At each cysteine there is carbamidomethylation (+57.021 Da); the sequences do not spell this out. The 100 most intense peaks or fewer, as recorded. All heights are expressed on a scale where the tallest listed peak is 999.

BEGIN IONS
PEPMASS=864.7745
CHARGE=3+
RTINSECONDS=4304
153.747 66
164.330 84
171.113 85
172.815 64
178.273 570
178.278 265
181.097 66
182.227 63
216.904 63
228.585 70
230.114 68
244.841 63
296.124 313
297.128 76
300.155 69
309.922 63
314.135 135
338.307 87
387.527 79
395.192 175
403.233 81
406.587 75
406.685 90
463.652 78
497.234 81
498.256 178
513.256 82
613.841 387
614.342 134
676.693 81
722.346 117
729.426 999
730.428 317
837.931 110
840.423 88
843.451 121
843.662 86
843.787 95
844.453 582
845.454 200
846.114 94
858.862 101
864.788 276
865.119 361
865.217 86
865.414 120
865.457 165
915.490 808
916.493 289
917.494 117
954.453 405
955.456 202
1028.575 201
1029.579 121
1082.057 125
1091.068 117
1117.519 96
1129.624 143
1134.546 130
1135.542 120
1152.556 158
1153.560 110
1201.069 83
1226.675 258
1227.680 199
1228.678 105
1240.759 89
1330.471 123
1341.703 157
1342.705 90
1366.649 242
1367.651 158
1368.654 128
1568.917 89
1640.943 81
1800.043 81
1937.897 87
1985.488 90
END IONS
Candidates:
#1 DPTVPNGLDGSVVDPTIADPTAITAR - probable, 90%
Modifications: none
Calculated mass: 2591.3079 Da
Backbone bonds with an ion: 9 of 25
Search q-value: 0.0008
Protein's organism: Saccharomyces cerevisiae
Order not shown by the fragments: D1-T3, V4-V12, P20-R26
Fragment assignments:
m/z 729.426: y7
m/z 844.453: y8
m/z 915.490: y9
m/z 1028.575: y10
m/z 1129.624: y11
m/z 1226.675: y12
m/z 613.841: y12^2
m/z 1341.703: y13
m/z 314.135: b3
m/z 1152.556: b12
m/z 1366.649: b14
m/z 1082.057: y22-17^2
m/z 296.124: b3-18
m/z 395.192: b4-18
m/z 1134.546: b12-18
m/z 171.113: GL internal
m/z 300.155: IAD internal
m/z 497.234: PNGLD internal
m/z 498.256: PTIAD internal
m/z 297.128: b3-18 iso1
m/z 614.342: y12^2 iso1
m/z 730.428: y7 iso1
m/z 845.454: y8 iso1
m/z 916.493: y9 iso1
m/z 917.494: y9 iso2
m/z 1029.579: y10 iso1
m/z 1135.542: b12-18 iso1
m/z 1153.560: b12 iso1
m/z 1227.680: y12 iso1
m/z 1228.678: y12 iso2
m/z 1342.705: y13 iso1
m/z 1367.651: b14 iso1
m/z 1368.654: b14 iso2

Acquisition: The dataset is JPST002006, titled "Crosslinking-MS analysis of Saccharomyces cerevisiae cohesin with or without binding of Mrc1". Sample source (organism): Saccharomyces cerevisiae. Conditions of this sample: material: purified proteins (cohesin, Tof1-Csm3, Chl1); treatment: with Mrc1; extract: size exclusion chromatography crosslink enrichment; fraction: SEC fraction 7. The proteins had been digested by trypsin. The instrument used was Orbitrap Fusion Lumos.